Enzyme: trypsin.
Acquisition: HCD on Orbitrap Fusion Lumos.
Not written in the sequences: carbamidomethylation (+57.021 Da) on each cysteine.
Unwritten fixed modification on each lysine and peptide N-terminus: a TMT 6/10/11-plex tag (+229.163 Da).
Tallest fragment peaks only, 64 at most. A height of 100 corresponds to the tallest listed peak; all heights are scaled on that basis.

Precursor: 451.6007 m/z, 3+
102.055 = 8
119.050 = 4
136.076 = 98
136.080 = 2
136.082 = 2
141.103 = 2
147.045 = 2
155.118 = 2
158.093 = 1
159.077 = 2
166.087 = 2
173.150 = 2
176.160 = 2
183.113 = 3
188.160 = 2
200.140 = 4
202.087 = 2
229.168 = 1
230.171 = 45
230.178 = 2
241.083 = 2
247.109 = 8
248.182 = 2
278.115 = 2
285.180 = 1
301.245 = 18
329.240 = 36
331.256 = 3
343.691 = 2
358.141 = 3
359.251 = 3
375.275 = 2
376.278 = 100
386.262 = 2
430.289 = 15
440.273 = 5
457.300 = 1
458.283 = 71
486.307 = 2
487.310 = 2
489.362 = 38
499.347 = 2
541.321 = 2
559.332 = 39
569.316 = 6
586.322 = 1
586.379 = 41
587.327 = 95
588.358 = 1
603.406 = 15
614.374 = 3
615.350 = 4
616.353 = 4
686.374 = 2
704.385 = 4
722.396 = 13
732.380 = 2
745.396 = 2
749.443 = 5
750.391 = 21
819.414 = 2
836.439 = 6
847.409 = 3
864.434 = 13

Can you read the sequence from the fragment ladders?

Converting the precursor at m/z 451.6007 (3+) to neutral mass gives 1351.780 Da.

y ladder, read from the C-terminal end, beginning with water plus a proton (19.018):
y1 376.278: +357.260 = K(+229.16)
y2 489.362: +113.084 = L/I
y3 603.406: +114.044 = N
From the final y ion to the whole peptide (MH+): 749.38 = residues not identified by this step

b series (read from the N-terminus; start 1.007, a proton):
b1 329.240: +328.233 = V with the terminal +229.16
b2 458.283: +129.043 = E
b3 587.327: +129.044 = E
b4 750.391: +163.064 = Y
b5 864.434: +114.043 = N
From the end of the b ladder to the whole peptide (MH+, less water): 470.34 = a gap (could be K(+229.16) + L/I, in either order)

The peptide comes out as VEEYNLK, calculated mass 1351.775 Da. The steps do not tell L from I, so the letters chosen there are not shown by the ladders.

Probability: 0.99
Assigned peaks:
102.055  immonium E
136.076  immonium Y
230.171  tag ion
278.115  YN internal
301.245  a1
329.240  b1
359.251  y1-NH3
376.278  y1
430.289  a2
440.273  b2-H2O
458.283  b2
489.362  y2
559.332  a3
569.316  b3-H2O
586.379  y3-NH3
587.327  b3
603.406  y3
722.396  a4
732.380  b4-H2O
749.443  y4-NH3
750.391  b4
836.439  a5
847.409  b5-NH3
864.434  b5